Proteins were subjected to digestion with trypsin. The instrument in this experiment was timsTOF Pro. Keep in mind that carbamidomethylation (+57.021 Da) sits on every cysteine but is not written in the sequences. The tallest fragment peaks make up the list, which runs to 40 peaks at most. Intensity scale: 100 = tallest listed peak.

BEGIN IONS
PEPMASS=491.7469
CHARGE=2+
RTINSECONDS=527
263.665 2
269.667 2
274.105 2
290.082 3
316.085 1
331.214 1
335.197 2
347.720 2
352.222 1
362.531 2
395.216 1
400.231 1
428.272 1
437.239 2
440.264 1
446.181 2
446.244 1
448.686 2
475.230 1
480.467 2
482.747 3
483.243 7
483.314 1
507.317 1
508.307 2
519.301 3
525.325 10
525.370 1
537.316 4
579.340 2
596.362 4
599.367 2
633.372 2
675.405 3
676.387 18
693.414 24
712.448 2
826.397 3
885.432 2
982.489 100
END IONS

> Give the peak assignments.
428.27  y3 +PRR
525.33  y4 +P
596.36  y5 +A
693.41  y6 +P
290.08  b2 +CE
507.32  y4-H2O
579.34  y5-NH3
676.39  y6-NH3
482.75  parent-H2O++
982.49  parent
519.30  internal PAPPR

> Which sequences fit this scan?
CEPAPPRR 99%

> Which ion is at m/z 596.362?
m/z 596.362 is identified as y5, representing the last 5 residues (APPRR), charge 1+.

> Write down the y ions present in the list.
y3, y4, y5 and y6.

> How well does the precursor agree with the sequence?
Calculation gives m/z 491.7480, hence an error of -2.2 ppm.

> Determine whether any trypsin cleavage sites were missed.
1 skipped, after R7.